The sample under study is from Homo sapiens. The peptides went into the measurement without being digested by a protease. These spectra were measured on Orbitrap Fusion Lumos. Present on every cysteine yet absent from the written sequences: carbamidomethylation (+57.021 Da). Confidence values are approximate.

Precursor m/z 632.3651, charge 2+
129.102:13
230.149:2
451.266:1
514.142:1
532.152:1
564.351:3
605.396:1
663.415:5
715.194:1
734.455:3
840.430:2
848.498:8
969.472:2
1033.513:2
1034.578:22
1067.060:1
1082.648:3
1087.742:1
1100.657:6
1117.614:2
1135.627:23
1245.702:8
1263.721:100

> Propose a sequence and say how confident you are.
KTWNAVLLRY
Confidence: 0.99

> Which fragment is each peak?
451.266 y3, 564.351 y4, 663.415 y5, 734.455 y6, 848.498 y7, 1034.578 y8, 1135.627 y9, 230.149 b2, 1082.648 b9, 1117.614 y9-18, 1263.721 p

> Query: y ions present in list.
y3, y4, y5, y6, y7, y8 and y9.

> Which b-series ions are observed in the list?
b2 and b9.

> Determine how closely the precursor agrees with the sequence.
The m/z calculates to 632.3640, so the error is +1.7 ppm.